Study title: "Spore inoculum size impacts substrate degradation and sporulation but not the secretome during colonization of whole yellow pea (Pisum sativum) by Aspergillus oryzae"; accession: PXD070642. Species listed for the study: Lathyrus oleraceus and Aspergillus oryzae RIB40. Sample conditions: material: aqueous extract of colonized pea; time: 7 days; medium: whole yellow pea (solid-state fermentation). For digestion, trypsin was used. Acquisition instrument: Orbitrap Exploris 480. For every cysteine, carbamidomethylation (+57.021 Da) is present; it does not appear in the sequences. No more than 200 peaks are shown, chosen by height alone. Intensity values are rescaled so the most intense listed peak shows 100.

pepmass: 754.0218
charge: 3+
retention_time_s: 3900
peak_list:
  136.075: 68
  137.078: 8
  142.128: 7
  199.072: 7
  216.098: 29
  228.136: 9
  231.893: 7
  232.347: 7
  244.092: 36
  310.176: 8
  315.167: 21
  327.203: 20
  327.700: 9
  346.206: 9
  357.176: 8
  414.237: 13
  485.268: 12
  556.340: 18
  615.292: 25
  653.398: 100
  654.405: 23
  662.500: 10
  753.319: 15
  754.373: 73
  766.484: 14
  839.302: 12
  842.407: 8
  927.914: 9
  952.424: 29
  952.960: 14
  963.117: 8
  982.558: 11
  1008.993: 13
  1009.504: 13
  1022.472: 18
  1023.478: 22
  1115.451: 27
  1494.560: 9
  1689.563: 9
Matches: {"NEIANCDIYYSELPPLAQK + a sodium ion in place of a proton (+21.982 Da) (site open)": 0.90}
Organism: Aspergillus oryzae
Annotation: 346.21 (y3), 556.34 (y5), 653.40 (y6), 327.20 (y6++), 766.48 (y7), 982.56 (y9), 1008.99 (y17++), 244.09 (b2), 357.18 (b3), 839.30 (b7), 1115.45 (b9), 1494.56 (b12), 216.10 (a2), 136.08 (Imm-Y), 137.08 (Imm-Y isotope), 654.41 (y6 isotope), 1009.50 (y17++ isotope)